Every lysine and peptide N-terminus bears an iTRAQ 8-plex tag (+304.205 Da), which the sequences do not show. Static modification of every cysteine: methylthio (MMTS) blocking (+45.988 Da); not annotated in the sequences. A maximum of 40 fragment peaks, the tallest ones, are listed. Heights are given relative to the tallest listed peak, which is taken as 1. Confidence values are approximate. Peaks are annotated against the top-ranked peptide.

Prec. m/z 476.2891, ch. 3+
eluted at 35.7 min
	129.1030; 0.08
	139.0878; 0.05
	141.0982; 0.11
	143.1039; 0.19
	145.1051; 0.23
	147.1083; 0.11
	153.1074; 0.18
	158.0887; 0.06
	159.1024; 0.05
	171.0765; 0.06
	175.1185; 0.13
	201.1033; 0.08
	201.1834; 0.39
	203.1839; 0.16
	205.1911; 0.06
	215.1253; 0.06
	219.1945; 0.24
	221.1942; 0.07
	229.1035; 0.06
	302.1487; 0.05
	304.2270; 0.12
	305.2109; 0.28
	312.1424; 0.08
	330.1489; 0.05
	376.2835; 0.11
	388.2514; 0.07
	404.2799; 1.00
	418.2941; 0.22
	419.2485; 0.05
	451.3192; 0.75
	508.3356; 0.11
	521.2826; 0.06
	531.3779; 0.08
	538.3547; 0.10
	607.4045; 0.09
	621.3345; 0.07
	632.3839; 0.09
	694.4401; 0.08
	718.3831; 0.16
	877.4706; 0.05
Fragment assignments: 305.2109 intact tag, 330.1489 internal PMT, 376.2835 a1, 404.2799 b1, 451.3192 y1, 607.4045 y3, 632.3839 b3, 694.4401 y4, 877.4706 b6
Potential peptides: {"VPMTSGVK": "high"}
Formula: C49[13C]14H111N15[15N]2O17S
Theoretical neutral mass: 1425.8475 Da
Precursor error: -1.4 ppm
Explained intensity: 41%
Bond coverage: 6 of 7
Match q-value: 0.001
Measured neutral mass: 1425.845 Da

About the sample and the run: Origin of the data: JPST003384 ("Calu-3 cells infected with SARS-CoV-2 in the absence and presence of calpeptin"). The sample derives from Homo sapiens. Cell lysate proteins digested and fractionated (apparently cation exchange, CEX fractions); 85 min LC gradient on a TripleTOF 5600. Sample details: strain: Calu-3; material: cells. Digested with trypsin. Note that the instrument was TripleTOF 5600.